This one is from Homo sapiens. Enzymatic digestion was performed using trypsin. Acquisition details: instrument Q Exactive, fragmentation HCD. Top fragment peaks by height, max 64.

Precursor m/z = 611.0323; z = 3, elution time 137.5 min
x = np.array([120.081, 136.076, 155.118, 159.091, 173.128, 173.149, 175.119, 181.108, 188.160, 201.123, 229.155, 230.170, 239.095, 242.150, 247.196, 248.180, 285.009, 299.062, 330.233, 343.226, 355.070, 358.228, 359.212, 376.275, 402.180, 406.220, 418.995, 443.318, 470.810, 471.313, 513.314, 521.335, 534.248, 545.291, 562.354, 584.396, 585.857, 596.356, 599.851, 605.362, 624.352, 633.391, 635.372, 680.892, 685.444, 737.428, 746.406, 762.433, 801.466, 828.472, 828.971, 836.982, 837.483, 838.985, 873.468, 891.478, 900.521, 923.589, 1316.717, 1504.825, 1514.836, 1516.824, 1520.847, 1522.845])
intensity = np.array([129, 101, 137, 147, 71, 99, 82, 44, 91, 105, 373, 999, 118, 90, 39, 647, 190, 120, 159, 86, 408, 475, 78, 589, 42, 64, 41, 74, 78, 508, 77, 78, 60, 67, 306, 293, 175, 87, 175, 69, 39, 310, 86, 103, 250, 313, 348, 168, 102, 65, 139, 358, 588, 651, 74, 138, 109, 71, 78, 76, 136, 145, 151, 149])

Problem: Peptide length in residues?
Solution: It contains 11 residues.

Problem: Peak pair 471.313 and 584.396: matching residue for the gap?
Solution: The two peaks differ by 113.083; this matches leucine or isoleucine (L/I), residue mass 113.084.

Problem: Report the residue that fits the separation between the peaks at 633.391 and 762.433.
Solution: It works out to 129.042, which fits glutamate (E) (residue mass 129.043).

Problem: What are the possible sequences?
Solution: [+229.1629]-QLITVREEAWK[+229.1629]
Confidence: 0.99

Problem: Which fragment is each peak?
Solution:
- 159.091: imm(W)
- 230.170: cleaved tag
- 330.233: a1
- 358.228: b1
- 376.275: y1
- 443.318: a2
- 470.810: b6^2+
- 471.313: b2
- 562.354: y2
- 584.396: b3
- 599.851: b8^2+
- 605.362: p-17^3+
- 624.352: y8^2+
- 633.391: y3
- 635.372: b9^2+
- 680.892: y9^2+
- 685.444: b4
- 737.428: y10^2+
- 762.433: y4
- 873.468: y5-18
- 891.478: y5
- 923.589: b6-17